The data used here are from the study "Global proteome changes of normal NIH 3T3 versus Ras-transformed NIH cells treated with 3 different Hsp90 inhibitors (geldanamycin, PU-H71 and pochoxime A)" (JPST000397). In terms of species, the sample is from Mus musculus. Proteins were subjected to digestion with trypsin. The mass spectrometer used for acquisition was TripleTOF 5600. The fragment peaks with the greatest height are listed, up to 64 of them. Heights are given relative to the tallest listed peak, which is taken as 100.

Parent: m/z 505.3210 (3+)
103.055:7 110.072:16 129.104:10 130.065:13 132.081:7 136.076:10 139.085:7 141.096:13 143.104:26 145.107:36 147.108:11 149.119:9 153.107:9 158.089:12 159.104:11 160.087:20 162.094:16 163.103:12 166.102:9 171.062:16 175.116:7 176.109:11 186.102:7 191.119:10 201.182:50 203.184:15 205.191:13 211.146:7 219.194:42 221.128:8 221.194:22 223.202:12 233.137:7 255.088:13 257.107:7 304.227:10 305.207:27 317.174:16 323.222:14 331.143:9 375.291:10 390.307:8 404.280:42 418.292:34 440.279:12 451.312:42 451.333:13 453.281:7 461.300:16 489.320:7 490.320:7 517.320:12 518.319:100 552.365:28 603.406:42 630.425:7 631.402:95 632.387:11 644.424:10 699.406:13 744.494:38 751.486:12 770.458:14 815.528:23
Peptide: (itraq8)-VGGLLAFTK(itraq8)
How sure: very high, 99%
Mods: an iTRAQ 8-plex tag on the N-terminus and an iTRAQ 8-plex tag on K9
Elemental formula: C57[13C]14H120N16[15N]2O17
Calculated monoisotopic mass: 1512.9489 Da
Precursor error: -5.1 ppm
From protein: DNA polymerase delta catalytic subunit (Pold1, P52431)
Protein positions: 997-1005
Protein's organism: Mus musculus
Stretches of unproven order: none
What each peak is:
518.32 → b3
631.40 → b4
404.28 → b1
603.41 → a4
451.31 → y1
744.49 → b5
552.37 → y2
815.53 → b6
461.30 → b2
770.46 → y4
490.32 → a3